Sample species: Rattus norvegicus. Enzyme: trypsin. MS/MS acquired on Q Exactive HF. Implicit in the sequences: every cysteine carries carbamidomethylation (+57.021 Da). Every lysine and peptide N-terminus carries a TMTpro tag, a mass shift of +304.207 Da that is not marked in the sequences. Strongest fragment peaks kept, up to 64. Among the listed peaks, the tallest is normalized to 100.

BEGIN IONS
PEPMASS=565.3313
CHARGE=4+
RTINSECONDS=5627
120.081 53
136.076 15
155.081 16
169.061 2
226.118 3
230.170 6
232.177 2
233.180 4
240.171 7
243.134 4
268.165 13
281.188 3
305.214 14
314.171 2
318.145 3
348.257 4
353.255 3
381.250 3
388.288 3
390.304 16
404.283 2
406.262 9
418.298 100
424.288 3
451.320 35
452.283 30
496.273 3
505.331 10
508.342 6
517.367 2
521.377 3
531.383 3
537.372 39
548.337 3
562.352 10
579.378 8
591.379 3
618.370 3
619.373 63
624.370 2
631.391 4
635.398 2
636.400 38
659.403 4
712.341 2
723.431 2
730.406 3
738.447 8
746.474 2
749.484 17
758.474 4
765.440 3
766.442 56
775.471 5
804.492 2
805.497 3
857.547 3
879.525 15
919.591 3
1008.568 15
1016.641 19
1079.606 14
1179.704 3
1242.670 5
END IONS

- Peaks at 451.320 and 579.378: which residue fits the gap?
  Between the peaks lies a gap of 128.058, matching glutamine (Q), for which the residue mass is 128.059.

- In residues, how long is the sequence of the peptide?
  15 amino acid residues.

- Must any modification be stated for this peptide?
  None.

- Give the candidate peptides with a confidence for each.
  TVNFLEAYPGILGQK
Confidence: confident, 99%

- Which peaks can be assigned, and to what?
  m/z 451.32: y1
m/z 579.38: y2
m/z 636.40: y3
m/z 749.48: y4
m/z 919.59: y6
m/z 1016.64: y7
m/z 1179.70: y8
m/z 406.26: b1
m/z 505.33: b2
m/z 619.37: b3
m/z 766.44: b4
m/z 879.53: b5
m/z 1008.57: b6
m/z 1079.61: b7
m/z 1242.67: b8
m/z 562.35: y2-NH3
m/z 591.38: a3
m/z 738.45: a4
m/z 155.08: internal PG
m/z 243.13: internal LE
m/z 268.17: internal PGI
m/z 314.17: internal LEA
m/z 318.15: internal YPG
m/z 381.25: internal PGIL
m/z 120.08: immonium F
m/z 136.08: immonium Y
m/z 305.21: tag ion

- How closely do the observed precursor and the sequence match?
  The m/z should be 565.3315 in theory, so the error is -0.3 ppm.

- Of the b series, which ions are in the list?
  b1, b2, b3, b4, b5, b6, b7 and b8.